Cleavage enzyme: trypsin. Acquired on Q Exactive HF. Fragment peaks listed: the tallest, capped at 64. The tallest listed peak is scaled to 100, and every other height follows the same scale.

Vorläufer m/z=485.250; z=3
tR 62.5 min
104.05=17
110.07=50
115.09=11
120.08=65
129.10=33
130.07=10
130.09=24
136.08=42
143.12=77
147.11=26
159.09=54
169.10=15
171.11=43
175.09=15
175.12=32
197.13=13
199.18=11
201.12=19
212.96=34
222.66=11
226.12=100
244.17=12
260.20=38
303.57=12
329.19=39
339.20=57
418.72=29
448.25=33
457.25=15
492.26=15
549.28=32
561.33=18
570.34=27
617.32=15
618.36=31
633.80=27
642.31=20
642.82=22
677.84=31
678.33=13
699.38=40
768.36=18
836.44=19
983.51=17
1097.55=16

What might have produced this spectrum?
{"VAWNFHELQPGR": 0.99}

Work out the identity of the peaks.
110.07 (immonium H); 120.08 (immonium F); 143.12 (a2+); 159.09 (immonium W); 171.11 (b2+); 175.12 (y1+); 226.12 (internal-QP); 329.19 (y3+); 339.20 (internal-LQP); 418.72 (y7++); 457.25 (y4+); 492.26 (y8++); 549.28 (y9++); 570.34 (y5+); 633.80 (y10-NH3++); 642.31 (y10++); 642.82 (y10++ isotope); 677.84 (y11++); 699.38 (y6+); 836.44 (y7+); 983.51 (y8+); 1097.55 (y9+)

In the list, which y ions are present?
y1, y3, y4, y5, y6, y7, y8, y9, y10 and y11.

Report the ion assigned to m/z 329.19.
m/z 329.19 is due to y3+, that is, the last 3 residues (PGR), charge 1+.

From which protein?
Beta-galactosidase (GLB1, Q58D55), residues 83 to 94.

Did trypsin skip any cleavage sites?
Missed cleavages: none.